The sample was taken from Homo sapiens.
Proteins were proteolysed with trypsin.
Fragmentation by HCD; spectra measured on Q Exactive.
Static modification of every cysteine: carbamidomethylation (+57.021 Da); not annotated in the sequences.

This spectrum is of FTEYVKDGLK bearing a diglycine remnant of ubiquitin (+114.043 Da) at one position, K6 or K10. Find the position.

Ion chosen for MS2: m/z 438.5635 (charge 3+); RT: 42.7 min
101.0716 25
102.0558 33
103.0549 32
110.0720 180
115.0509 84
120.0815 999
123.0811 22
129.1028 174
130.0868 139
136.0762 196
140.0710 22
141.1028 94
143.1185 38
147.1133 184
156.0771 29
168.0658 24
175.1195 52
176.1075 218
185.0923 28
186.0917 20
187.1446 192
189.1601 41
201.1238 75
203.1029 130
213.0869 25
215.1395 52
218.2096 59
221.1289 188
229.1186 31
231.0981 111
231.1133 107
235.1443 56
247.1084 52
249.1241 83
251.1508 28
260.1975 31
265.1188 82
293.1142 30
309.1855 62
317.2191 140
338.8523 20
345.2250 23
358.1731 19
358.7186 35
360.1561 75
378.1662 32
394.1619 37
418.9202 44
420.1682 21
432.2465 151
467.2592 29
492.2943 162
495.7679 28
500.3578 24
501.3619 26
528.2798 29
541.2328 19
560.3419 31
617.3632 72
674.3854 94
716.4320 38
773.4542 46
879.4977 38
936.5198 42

Agreement with y1 at 147.1133, y3 at 317.2191 and y4 at 432.2465 is found for K6 but not for K10. The peptide is FTEYVK[+114.0429]DGLK; the site is K6.

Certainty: high, 99%
Matched peaks:
mz,ion
102.0558,E immonium
120.0815,F immonium
129.1028,y1-18
130.0868,y1-17
136.0762,Y immonium
147.1133,y1
203.1029,internal TE-28
213.0869,internal TE-18
221.1289,a2
231.0981,internal TE
231.1133,b2-18
249.1241,b2
260.1975,y2
265.1188,internal EY-28
293.1142,internal EY
317.2191,y3
358.1731,internal K[+114.0429]D
360.1561,b3-18
378.1662,b3
394.1619,internal TEY
432.2465,y4
528.2798,internal K[+114.0429]DGL
541.2328,b4
674.3854,y5
773.4542,y6
936.5198,y7